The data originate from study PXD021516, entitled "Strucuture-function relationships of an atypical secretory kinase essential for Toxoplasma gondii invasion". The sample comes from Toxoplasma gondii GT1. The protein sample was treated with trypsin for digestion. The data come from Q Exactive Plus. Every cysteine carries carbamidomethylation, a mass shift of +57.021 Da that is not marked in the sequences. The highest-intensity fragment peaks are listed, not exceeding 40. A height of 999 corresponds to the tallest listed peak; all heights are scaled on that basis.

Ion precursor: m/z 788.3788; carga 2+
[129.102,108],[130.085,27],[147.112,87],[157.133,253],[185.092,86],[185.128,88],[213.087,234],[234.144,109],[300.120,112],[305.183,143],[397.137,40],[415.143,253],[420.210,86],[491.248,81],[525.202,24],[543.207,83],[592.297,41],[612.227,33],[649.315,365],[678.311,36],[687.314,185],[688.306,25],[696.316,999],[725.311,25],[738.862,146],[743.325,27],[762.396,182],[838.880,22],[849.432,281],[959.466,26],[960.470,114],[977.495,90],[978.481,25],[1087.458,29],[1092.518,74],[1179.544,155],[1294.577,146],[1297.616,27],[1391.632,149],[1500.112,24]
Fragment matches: 147.112 y1+ | 234.144 y2+ | 305.183 y3+ | 420.210 y4+ | 491.248 y5+ | 592.297 y6+ | 649.315 y7+ | 762.396 y8+ | 849.432 y9+ | 977.495 y10+ | 1092.518 y11+ | 1179.544 y12+ | 1294.577 y13+ | 1391.632 y14+ | 696.316 y14++ | 185.128 b2+ | 129.102 y1-H2O+ | 130.085 y1-NH3+ | 959.466 y10-H2O+ | 960.470 y10-NH3+ | 687.314 y14-H2O++ | 157.133 a2+ | 185.092 internal PD-CO | 213.087 internal PD | 300.120 internal PDS | 415.143 internal PDSD | 543.207 internal PDSDQ
Potential peptides:
#1 ALPDSDQSLGTADASK: 99%
Modifications: none | Molecular formula: C64H106N18O28 | Share of listed intensity explained: 90% | Bonds covered: 14 of 15 | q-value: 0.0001 | Organism: Toxoplasma gondii | Measured neutral mass: 1574.743 Da